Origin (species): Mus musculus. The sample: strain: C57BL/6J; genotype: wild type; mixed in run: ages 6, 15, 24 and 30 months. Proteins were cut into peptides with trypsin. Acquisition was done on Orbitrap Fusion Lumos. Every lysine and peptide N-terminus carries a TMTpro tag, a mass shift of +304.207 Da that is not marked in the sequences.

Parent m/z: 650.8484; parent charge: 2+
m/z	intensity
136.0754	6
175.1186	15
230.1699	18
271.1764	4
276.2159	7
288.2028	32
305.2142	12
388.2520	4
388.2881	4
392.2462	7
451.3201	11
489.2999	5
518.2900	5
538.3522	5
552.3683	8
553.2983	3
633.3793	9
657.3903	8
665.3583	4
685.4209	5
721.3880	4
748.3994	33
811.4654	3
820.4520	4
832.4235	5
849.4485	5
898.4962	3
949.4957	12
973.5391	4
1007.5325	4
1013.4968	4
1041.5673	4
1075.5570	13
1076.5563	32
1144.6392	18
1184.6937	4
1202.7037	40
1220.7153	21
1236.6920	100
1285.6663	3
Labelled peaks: 136.08 = imm(Y), 175.12 = y1+, 271.18 = y2-NH3+, 288.20 = y2+, 305.21 = tag ion, 489.30 = b2-CH4SO+, 553.30 = b2+, 657.39 = b4-CH4SO+, 721.39 = b4+, 748.40 = y6+, 820.45 = b5-CH4SO+, 832.42 = y7-NH3+, 849.45 = y7+, 949.50 = b6-CH4SO+, 1013.50 = b6+
Match: M(ox)TPAYEIR
ID confidence: confident, 99%
Alternatives: -
Mods: oxidation on M1
Chemical formula: C51[13C]7H94N12[15N]2O17S
Calculated monoisotopic mass: 1299.6818 Da
Error: +0.4 ppm
Matched intensity: 31%
Protein: ATP-dependent RNA helicase A (Dhx9, O70133)
Location: 17-24
Protein's organism: Mus musculus